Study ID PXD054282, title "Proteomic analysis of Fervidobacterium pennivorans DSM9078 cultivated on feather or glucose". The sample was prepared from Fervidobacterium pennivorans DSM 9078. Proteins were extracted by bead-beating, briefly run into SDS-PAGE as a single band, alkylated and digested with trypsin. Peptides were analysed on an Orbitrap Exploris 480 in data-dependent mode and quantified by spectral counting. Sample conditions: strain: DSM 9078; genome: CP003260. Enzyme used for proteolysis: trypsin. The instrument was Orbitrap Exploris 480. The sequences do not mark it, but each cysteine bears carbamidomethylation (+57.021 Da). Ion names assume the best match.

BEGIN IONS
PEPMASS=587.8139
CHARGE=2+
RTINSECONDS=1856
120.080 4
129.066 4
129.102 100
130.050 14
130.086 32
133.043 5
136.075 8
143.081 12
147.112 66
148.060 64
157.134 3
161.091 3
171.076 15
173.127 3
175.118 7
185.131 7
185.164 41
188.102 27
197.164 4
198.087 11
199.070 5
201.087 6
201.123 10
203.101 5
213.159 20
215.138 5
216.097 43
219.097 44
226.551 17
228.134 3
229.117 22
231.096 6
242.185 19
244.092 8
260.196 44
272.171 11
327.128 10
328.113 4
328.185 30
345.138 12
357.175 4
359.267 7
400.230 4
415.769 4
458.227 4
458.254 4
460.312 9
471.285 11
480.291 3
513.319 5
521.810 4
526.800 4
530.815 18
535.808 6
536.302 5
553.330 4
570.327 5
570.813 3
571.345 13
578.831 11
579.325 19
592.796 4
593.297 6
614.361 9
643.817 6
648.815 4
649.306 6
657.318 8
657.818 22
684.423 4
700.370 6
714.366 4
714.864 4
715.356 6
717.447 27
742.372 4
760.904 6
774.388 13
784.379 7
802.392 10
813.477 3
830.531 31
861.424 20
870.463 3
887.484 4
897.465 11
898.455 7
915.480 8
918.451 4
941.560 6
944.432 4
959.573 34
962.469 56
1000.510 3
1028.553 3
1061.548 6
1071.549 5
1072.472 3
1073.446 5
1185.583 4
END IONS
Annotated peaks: 175.118 [y1 +R], 272.171 [y2 +P], 400.230 [y3 +Q], 513.319 [y4 +L], 614.361 [y5 +T], 774.388 [y6 +C], 861.424 [y7 +S], 962.469 [y8 +T], 1061.548 [y9 +V], 213.159 [b2 +IV], 1000.510 [b9], 185.164 [a2], 133.043 [imm C(cam)]
Candidate sequences:
#1 IVTSCTLQPR (prob. 99%)
Elemental formula: C49H87N15O16S; Precursor error: -3.7 ppm; Explained intensity: 16%; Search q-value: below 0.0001; Source protein: Hydrogenase, Fe-only (Ferpe_0862, H9UBT3); Neutral mass: 1173.613 Da; Peptide ends: one end was not made by the enzyme; Residues the ladder does not order: none